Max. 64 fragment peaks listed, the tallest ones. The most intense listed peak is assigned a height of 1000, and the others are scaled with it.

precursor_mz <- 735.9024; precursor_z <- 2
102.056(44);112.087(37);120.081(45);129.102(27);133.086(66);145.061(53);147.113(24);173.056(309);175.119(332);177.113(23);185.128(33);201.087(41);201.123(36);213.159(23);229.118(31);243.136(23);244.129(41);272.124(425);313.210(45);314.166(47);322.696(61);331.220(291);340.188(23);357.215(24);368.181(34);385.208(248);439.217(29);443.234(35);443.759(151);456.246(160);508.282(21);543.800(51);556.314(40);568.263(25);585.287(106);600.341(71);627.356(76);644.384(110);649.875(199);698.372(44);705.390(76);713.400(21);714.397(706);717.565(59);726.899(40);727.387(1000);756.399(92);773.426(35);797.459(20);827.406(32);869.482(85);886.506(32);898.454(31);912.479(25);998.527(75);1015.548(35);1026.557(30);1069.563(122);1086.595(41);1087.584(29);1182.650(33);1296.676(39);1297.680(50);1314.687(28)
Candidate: (+43.01)-EVLAELEALERR
P(correct): 0.99
Molecular formula: C62H107N19O22; Theoretical neutral mass: 1469.7838 Da; Source protein: Phosphoenolpyruvate carboxykinase [GTP], mitochondrial (PCK2, Q16822); Protein's organism: Homo sapiens; Order not shown by the fragments: L9-E10
Assignments: 102.056 E immonium, 112.087 R-NH3 immonium, 145.061 a1, 173.056 b1, 175.119 y1, 185.128 int LA, 201.087 int AE, 213.159 int VL, 243.136 int EL, 244.129 a2, 272.124 b2, 313.210 y2-H2O, 331.220 y2, 357.215 a3, 385.208 b3, 443.234 y3-NH3, 443.759 y7 2+, 456.246 b4, 508.282 y8 2+, 543.800 y9 2+, 585.287 b5, 600.341 y10 2+, 627.356 y5-NH3, 644.384 y5, 649.875 y11 2+, 698.372 b6, 726.899 precursor-H2O 2+, 727.387 precursor-NH3 2+, 756.399 y6-NH3, 773.426 y6, 869.482 y7-NH3, 886.506 y7, 898.454 b8, 998.527 y8-NH3, 1015.548 y8, 1069.563 y9-NH3, 1086.595 y9, 1182.650 y10-NH3, 1296.676 b11, 1297.680 b11 isotope

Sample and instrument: Organism: Homo sapiens. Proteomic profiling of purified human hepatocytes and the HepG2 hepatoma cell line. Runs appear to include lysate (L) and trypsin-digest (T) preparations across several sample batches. The sample: method: Q Exactive, LC-MS/MS. Digestion was done with trypsin. Fragmentation technique: HCD.